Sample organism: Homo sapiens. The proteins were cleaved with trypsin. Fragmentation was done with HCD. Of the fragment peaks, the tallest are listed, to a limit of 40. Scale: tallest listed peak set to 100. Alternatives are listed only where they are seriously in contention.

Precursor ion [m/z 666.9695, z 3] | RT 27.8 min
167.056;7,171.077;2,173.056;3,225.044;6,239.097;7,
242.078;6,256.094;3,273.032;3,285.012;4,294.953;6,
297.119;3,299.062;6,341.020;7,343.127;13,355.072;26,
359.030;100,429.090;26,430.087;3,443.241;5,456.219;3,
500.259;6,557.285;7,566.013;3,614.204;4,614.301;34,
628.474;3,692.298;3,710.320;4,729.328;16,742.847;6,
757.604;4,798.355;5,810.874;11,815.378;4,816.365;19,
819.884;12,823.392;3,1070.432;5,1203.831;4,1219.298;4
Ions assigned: [(443.241, "y5"), (500.259, "y6"), (557.285, "y7"), (614.301, "y8"), (729.328, "y9"), (816.365, "y10"), (742.847, "y17²⁺"), (819.884, "y19²⁺"), (173.056, "b2"), (1070.432, "b12"), (798.355, "y10-H2O"), (456.219, "y11-H2O²⁺"), (810.874, "y19-H2O²⁺"), (242.078, "b3-H2O"), (343.127, "b4-H2O")]
First choice: DGSTPGPGEGSQLSN[Deamidated]GGGGGPGR (confidence 90%)
Mods: deamidation on N15; Molecular formula: C78H123N27O35; Precursor error: +9.6 ppm; Protein: Double-stranded RNA-specific editase 1 (ADARB1, P78563); Protein positions: 29-51; Precursor neutral mass: 1997.887 Da; Stretches of unproven order: D1-G2, S3-T4, P5-G6, P7-Q12, G19-R23